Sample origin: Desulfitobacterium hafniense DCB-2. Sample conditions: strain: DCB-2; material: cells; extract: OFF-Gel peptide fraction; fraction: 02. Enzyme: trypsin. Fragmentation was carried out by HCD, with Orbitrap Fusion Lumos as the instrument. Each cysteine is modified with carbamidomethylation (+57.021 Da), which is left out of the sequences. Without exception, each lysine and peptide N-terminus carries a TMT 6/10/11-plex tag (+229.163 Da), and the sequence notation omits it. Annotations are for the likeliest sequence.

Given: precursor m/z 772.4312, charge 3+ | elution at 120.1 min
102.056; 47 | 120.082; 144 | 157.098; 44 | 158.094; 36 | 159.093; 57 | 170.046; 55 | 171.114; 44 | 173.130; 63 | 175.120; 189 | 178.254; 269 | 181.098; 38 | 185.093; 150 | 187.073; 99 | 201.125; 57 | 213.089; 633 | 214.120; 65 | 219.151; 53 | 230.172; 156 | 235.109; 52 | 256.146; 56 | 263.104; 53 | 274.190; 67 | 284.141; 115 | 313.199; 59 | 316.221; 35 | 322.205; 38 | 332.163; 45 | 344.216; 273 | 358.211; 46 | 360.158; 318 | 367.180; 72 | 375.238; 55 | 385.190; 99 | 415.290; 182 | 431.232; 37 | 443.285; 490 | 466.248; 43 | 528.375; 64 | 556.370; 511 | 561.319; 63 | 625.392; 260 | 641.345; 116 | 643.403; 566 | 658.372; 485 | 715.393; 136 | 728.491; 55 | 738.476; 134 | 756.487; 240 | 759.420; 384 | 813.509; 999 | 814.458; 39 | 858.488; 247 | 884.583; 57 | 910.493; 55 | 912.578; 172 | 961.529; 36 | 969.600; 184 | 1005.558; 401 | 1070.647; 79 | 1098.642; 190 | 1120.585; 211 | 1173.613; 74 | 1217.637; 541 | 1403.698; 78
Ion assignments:
175.120 y1 +R
274.190 y2 +V
375.238 y3 +T
561.319 y4 +W
658.372 y5 +P
759.420 y6 +T
858.488 y7 +V
1005.558 y8 +F
1120.585 y9 +D
1217.637 y10 +P
1403.698 y12 +GE
344.216 b1 +N
443.285 b2 +V
556.370 b3 +I
643.403 b4 +S
756.487 b5 +L
813.509 b6 +G
912.578 b7 +V
969.600 b8 +G
1098.642 b9 +E
158.094 y1-NH3
358.211 y3-NH3
641.345 y5-NH3
625.392 b4-H2O
738.476 b5-H2O
316.221 a1
415.290 a2
528.375 a3
728.491 a5
884.583 a7
1070.647 a9
157.098 internal GV
171.114 internal LG
173.130 internal IS-CO
185.093 internal PD-CO
187.073 internal GE
201.125 internal IS
213.089 internal PD
214.120 internal GVG
235.109 internal DF-CO
256.146 internal PW-CO
263.104 internal DF
284.141 internal PW
360.158 internal PDF
367.180 internal TPW-H2O
385.190 internal TPW
102.056 imm E
120.082 imm F
159.093 imm W
230.172 whole tag
Potential peptides:
- NVISLGVGEPDFVTPWTVR	0.99
PTMs: only the fixed ones
Molecular formula: C104[13C]4H168N25[15N]O30
Monoisotopic mass: 2314.2524 Da
Precursor mass error: +8.3 ppm
Backbone bonds with an ion: 18 of 18
Source protein: Aminotransferase (Dhaf_2403, B8FTJ7)
Organism: Desulfitobacterium hafniense
Measured neutral mass: 2314.272 Da